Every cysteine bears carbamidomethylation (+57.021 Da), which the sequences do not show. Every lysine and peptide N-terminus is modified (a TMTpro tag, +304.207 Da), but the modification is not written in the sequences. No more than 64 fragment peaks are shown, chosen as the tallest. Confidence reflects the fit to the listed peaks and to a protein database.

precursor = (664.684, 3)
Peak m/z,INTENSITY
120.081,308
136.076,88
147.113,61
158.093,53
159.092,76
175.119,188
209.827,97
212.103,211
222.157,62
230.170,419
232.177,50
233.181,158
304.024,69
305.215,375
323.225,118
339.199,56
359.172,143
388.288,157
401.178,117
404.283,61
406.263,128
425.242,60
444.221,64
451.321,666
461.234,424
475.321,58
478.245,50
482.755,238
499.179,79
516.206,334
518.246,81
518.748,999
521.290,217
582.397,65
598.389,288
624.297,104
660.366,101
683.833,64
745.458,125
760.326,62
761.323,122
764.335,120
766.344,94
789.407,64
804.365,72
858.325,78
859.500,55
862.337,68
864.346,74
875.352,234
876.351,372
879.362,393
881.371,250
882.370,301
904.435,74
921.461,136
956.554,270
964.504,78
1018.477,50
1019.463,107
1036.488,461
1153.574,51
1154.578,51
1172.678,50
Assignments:
- y1, 451.32
- y2, 598.39
- y3, 745.46
- y4, 859.50
- y5, 956.55
- b1, 406.26
- b2, 521.29
- b3++, 339.20
- b5, 921.46
- b5++, 461.23
- b6, 1036.49
- b6++, 518.75
- b8++, 624.30
- b3-NH3, 660.37
- b4-NH3, 789.41
- b5-NH3, 904.44
- b6-H2O, 1018.48
- b6-NH3, 1019.46
- internal-PN, 212.10
- internal-PNF, 359.17
- internal-DRE, 401.18
- internal-DRED, 516.21
- immonium F, 120.08
- cleaved tag, 305.22
Suggested sequence: TDREDDPNFFK 0.99
PTMs: only the fixed ones
Formula: C76[13C]14H136N18[15N]4O28
Calculated monoisotopic mass: 1991.0246 Da
Backbone bonds with an ion: 9 of 10
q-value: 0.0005
Termini: one end was not made by the enzyme
Residues the ladder does not order: E4-D5

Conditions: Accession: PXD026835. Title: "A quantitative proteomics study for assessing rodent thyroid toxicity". Species: Rattus norvegicus. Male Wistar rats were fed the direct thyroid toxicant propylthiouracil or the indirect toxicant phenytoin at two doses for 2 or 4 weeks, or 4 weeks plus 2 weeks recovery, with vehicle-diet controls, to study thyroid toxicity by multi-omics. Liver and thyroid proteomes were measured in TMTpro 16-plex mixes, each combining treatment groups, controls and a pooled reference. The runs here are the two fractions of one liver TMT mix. Proteolytic enzyme: trypsin. Instrument and fragmentation method: Q Exactive HF, HCD.